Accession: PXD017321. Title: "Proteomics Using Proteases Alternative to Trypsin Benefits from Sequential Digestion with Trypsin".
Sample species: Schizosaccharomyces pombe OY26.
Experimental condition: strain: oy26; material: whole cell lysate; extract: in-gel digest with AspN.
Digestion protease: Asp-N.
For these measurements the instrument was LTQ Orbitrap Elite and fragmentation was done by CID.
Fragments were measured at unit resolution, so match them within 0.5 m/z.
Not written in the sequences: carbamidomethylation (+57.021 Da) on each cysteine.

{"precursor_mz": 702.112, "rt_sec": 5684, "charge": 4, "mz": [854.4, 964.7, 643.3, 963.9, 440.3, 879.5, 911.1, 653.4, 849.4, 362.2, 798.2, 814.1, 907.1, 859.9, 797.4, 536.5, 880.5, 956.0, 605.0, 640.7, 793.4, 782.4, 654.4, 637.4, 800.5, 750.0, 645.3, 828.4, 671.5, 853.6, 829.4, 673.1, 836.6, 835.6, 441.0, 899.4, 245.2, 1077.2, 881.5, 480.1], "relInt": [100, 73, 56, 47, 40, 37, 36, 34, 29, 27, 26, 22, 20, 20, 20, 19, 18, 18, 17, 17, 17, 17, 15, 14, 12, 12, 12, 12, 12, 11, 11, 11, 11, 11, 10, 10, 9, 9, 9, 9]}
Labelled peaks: 362.2 -> y3, 653.4 -> y5, 782.4 -> y6, 879.5 -> y7, 440.3 -> y7++, 797.4 -> y12++, 854.4 -> y13++, 835.6 -> y19+++, 800.5 -> b7, 814.1 -> b13++, 907.1 -> b14++, 963.9 -> b15++, 643.3 -> b15+++, 1077.2 -> b17++, 671.5 -> b11++ or b6, 880.5 -> y7 M+1
Call: DDAKLKEWIIEREWNPEYKPFV, high
Mods: none
Molecular formula: C132H193N31O37
Explained intensity: 53%
Cleavages seen: 10 of 21
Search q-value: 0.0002
Taxon: Schizosaccharomyces pombe